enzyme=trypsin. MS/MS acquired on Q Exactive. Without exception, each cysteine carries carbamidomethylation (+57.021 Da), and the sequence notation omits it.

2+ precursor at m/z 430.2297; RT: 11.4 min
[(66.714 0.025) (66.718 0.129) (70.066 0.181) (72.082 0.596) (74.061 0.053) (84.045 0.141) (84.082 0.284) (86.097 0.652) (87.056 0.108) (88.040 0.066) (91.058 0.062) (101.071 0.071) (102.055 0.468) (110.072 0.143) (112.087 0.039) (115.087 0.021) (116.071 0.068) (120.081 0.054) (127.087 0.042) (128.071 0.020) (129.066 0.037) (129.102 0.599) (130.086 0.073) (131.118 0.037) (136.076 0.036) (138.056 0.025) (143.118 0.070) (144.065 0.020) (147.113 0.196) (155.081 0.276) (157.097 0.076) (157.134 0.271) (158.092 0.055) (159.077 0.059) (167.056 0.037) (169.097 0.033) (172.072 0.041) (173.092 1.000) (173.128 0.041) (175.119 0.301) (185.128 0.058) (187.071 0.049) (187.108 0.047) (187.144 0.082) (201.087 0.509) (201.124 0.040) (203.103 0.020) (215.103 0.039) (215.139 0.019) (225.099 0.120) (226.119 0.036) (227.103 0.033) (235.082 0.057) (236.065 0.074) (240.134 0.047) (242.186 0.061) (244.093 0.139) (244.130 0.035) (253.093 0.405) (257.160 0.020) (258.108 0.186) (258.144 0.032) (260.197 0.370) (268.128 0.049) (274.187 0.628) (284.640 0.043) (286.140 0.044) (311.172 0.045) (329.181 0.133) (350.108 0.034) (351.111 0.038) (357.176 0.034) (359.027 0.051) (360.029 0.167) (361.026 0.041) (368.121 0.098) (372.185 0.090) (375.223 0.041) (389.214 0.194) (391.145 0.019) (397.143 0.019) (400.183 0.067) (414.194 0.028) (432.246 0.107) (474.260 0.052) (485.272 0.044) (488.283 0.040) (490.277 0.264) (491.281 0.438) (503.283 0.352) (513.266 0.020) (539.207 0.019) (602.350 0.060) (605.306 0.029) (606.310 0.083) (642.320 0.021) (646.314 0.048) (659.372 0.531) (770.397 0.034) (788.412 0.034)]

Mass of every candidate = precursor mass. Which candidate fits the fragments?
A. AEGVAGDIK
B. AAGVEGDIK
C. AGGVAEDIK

A, which is AEGVAGDIK. Counting the matched b and y ions gives 11 for A, 5 for B and 5 for C.

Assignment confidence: 99%
Fragment assignments:
72.08: imm. V
84.05: imm. E-H2O
84.08: imm. K-NH3
86.10: imm. L/I
88.04: imm. D
102.06: imm. E
129.10: y1-H2O
130.09: y1-NH3
147.11: y1
173.09: a2
201.09: b2
242.19: y2-H2O
244.09: int AGD
258.11: b3
260.20: y2
268.13: int EGV-H2O
286.14: int EGV
329.18: a4
357.18: b4
375.22: y3
432.25: y4
485.27: y5-H2O
503.28: y5
602.35: y6
659.37: y7
770.40: y8-H2O
788.41: y8